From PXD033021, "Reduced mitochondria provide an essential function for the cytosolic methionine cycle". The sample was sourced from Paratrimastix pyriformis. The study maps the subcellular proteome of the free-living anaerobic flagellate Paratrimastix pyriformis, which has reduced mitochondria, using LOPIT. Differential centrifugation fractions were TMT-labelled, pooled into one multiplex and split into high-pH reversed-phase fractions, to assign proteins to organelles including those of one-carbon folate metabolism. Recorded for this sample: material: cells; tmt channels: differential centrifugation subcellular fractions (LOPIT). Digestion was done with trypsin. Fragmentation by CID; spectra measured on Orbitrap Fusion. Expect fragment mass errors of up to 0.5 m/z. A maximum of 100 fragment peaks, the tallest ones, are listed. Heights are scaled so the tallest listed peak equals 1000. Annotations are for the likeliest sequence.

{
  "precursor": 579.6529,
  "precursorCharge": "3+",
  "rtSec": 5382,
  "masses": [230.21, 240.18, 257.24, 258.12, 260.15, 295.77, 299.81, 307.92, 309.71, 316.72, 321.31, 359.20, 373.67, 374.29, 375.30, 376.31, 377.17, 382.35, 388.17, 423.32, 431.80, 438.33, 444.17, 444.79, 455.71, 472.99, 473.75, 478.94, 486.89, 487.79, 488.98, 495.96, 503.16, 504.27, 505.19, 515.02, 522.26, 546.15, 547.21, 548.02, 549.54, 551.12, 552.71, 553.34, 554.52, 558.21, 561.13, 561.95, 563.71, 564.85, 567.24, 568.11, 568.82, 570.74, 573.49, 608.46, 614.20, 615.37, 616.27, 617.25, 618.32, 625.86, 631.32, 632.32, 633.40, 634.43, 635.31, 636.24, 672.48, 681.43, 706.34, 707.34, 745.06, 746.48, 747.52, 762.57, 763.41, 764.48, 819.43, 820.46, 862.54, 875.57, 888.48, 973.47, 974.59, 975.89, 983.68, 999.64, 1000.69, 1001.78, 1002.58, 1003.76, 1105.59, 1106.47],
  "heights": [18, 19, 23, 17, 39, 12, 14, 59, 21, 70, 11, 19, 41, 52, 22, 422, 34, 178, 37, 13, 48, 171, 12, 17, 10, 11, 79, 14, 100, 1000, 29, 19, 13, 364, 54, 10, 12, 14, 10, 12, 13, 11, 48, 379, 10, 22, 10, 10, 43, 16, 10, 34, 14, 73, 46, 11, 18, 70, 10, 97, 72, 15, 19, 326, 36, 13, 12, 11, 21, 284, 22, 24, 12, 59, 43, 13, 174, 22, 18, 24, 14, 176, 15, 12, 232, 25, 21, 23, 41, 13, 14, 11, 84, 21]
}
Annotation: 316.72 (y3^2) | 374.29 (b5^2) | 376.31 (y1) | 377.17 (y1 isotope) | 382.35 (y4^2) | 431.80 (y5^2) | 438.33 (b6^2) | 487.79 (b7^2) | 504.27 (y2) | 553.34 (b8^2) | 615.37 (y3-NH3) | 616.27 (y3-NH3 isotope) | 617.25 (b9^2 or y8^2) | 632.32 (y3) | 633.40 (y3 isotope) | 681.43 (b10^2) | 746.48 (y4-NH3) | 763.41 (y4) | 764.48 (y4 isotope) | 875.57 (b6) | 974.59 (b7) | 1105.59 (b8) | 1106.47 (b8 isotope)
Proposed sequence: (+229.16)-AM(+15.99)GIEQVMQQK(+229.16) 99%
Mods: a TMT 6/10/11-plex tag on the N-terminus, oxidation on M2 and a TMT 6/10/11-plex tag on K11
Calculated mass: 1735.9367 Da
Error: +0.1 ppm
Share of listed intensity explained: 72%
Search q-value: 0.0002
Organism: Paratrimastix pyriformis
Observed mass: 1735.937 Da
Residues whose order the peaks leave open: A1-E5